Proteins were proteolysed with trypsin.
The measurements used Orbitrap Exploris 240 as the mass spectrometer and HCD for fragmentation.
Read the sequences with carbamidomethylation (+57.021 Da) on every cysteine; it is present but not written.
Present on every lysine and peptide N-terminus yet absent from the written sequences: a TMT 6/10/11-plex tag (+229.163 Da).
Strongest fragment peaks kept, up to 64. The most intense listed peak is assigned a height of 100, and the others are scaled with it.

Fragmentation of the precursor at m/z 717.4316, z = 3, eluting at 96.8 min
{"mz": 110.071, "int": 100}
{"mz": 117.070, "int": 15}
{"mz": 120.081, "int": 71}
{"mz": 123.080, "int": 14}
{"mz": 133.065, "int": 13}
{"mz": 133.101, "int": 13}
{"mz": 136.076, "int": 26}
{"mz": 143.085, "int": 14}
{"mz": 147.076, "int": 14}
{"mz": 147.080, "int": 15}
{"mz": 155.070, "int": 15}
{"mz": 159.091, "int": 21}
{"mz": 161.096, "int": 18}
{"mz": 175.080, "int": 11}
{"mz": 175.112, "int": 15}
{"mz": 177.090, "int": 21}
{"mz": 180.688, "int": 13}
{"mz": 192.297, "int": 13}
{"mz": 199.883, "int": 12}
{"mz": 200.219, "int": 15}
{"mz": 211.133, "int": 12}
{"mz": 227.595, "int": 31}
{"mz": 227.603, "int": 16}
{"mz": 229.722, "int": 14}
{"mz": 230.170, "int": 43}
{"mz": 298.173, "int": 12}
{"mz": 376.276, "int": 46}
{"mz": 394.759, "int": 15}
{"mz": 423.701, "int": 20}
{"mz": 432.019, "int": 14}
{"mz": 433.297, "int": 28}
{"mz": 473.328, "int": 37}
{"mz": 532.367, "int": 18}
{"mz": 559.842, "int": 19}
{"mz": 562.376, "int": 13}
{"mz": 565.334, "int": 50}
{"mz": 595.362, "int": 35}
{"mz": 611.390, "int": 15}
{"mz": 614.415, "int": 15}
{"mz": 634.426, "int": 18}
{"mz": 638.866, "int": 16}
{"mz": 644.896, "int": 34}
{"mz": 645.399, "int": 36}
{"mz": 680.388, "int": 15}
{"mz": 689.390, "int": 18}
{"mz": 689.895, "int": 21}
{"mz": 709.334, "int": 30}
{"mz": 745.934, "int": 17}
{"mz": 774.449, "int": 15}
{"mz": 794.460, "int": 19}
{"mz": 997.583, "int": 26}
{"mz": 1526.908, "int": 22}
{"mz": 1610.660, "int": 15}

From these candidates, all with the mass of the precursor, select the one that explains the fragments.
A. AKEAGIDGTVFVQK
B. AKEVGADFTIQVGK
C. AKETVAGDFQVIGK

Candidate B.

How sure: secure, 99%
Peaks accounted for: 120.08: imm. F; 230.17: whole tag; 376.28: y1; 433.30: y2; 532.37: y3; 565.33: b7^2; 638.87: b8^2; 680.39: b9-H2O^2; 689.39: b9^2; 689.90: b9^2+i; 745.93: b10^2